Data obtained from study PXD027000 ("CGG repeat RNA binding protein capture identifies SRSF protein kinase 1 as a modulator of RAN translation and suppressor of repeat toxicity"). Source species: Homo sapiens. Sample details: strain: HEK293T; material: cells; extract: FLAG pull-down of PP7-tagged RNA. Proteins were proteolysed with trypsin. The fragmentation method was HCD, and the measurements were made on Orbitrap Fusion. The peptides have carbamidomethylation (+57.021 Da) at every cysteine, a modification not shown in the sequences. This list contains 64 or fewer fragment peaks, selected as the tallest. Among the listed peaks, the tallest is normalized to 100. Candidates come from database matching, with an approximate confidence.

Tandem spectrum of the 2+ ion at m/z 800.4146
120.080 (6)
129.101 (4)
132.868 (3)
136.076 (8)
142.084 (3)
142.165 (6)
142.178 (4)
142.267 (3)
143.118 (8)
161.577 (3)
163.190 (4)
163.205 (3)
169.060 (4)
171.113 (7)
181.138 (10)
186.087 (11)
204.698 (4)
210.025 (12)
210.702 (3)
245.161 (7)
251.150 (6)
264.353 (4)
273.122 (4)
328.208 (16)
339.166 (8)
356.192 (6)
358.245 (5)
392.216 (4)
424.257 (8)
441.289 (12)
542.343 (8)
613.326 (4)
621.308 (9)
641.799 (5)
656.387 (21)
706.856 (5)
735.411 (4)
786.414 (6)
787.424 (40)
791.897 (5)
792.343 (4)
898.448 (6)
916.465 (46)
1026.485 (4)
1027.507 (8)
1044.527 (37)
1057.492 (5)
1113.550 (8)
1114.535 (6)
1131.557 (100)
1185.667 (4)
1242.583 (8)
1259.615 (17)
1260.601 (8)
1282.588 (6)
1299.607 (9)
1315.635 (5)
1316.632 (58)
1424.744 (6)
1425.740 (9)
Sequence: LGIGQSQEMNTLFR(+6.02), 99%
Mods: a heavy SILAC label on R14
Precursor error: -2.2 ppm
Bond coverage: 12 of 13
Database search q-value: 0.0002
Precursor neutral mass: 1598.815 Da
Residues whose order the peaks leave open: L1-G2
Annotation:
120.080 (6) = immonium F
129.101 (4) = ?
132.868 (3) = ?
136.076 (8) = ?
142.084 (3) = ?
142.165 (6) = ?
142.178 (4) = ?
142.267 (3) = ?
143.118 (8) = a2
161.577 (3) = ?
163.190 (4) = ?
163.205 (3) = ?
169.060 (4) = ?
171.113 (7) = b2
181.138 (10) = y1
186.087 (11) = GQ internal
204.698 (4) = ?
210.025 (12) = ?
210.702 (3) = ?
245.161 (7) = ?
251.150 (6) = ?
264.353 (4) = ?
273.122 (4) = GQS internal
328.208 (16) = y2
339.166 (8) = ?
356.192 (6) = GIGQ internal
358.245 (5) = ?
392.216 (4) = ?
424.257 (8) = ?
441.289 (12) = y3
542.343 (8) = y4
613.326 (4) = ?
621.308 (9) = y10-H2O++
641.799 (5) = ?
656.387 (21) = y5
706.856 (5) = y12-NH3++
735.411 (4) = ?
786.414 (6) = ?
787.424 (40) = y6
791.897 (5) = precursor-NH3++
792.343 (4) = ?
898.448 (6) = y7-H2O
916.465 (46) = y7
1026.485 (4) = ?
1027.507 (8) = y8-NH3
1044.527 (37) = y8
1057.492 (5) = ?
1113.550 (8) = y9-H2O
1114.535 (6) = y9-NH3
1131.557 (100) = y9
1185.667 (4) = ?
1242.583 (8) = y10-NH3
1259.615 (17) = y10
1260.601 (8) = ?
1282.588 (6) = ?
1299.607 (9) = y11-NH3
1315.635 (5) = ?
1316.632 (58) = y11
1424.744 (6) = ?
1425.740 (9) = ?